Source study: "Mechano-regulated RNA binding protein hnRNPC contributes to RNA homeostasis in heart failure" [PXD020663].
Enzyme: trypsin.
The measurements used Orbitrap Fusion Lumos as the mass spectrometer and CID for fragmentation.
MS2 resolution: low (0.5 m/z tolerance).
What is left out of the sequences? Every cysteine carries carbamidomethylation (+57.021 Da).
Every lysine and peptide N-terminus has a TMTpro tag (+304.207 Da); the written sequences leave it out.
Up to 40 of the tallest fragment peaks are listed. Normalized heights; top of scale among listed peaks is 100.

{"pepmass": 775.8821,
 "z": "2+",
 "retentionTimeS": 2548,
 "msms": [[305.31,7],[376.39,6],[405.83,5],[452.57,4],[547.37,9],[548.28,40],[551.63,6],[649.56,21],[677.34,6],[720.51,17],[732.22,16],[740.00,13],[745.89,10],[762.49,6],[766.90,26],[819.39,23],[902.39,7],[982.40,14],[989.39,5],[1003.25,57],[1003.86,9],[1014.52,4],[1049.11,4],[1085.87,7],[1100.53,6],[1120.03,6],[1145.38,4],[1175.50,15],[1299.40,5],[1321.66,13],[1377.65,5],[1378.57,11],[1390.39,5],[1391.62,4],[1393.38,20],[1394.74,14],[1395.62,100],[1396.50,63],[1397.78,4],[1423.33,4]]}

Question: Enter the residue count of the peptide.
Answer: It has 11 residues.

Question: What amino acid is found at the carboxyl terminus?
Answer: Arginine (R).

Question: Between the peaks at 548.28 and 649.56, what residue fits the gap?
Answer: The residue mass of threonine (T) is 101.05, which matches the gap of 101.28.

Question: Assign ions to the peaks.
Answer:
y5: 732.22
y7 +AV: 902.39
y8 +T: 1003.25
y10 +GD: 1175.50
b1 +A: 376.39
b3 +GD: 548.28
b4 +T: 649.56
b5 +A: 720.51
b6 +V: 819.39
b7 +Y: 982.40
b8 +Y: 1145.38
y9-H2O: 1100.53
precursor-H2O 2+: 766.90

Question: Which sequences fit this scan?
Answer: AGDTAVYYCAR - 0.99

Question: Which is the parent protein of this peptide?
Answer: Immunoglobulin heavy variable 3-13 (IGHV3-13, P01766), residues 106 to 116.

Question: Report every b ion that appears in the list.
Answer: b1, b3, b4, b5, b6, b7 and b8.